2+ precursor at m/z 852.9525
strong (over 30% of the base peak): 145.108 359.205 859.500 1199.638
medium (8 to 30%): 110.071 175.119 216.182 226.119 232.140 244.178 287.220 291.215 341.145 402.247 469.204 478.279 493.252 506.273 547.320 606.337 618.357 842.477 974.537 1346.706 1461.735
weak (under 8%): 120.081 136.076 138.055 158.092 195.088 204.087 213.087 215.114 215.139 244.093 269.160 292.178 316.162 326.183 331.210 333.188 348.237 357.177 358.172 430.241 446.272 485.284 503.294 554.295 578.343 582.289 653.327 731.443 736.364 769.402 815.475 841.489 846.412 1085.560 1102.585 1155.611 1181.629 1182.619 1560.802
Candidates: {"(itraq4)-VDFPQDQLATLTGR": "99%"}
Precursor mass error: -3.5 ppm | Share of listed intensity explained: 75% | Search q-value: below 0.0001 | Source protein: Malate dehydrogenase, mitochondrial (Mdh2, P08249) | Protein's organism: Mus musculus | Residues the ladder does not order: Q5-D6
Identified fragments: b2 359.21, y11 1199.64, y8 859.50, cleaved tag 145.11, a3 478.28, b3 506.27, y12 1346.71, int. PQD 341.15, y1 175.12, b1 244.18, int. PQDQ 469.20, y6 618.36, a1 216.18, y2 232.14, y13 1461.74, y5 547.32, int. PQ 226.12, y8-NH3 842.48, y7 731.44, y10 1102.59, y3 333.19, int. QD 244.09, y4 446.27, int. PQDQL 582.29, y3-NH3 316.16, imm. F 120.08, y10-NH3 1085.56, b6 846.41, y8-H2O 841.49, y11-NH3 1182.62, y1-NH3 158.09, a2 331.21, y11-H2O 1181.63, int. PQDQLA 653.33, int. DQL 357.18, y2-NH3 215.11, int. TL 215.14

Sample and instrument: Sample species: Mus musculus. Recorded for this sample: material: sperm; itraq mix: Cmtm4 knockout and wild type. Digested with trypsin. Tandem mass spectra were obtained on Q Exactive.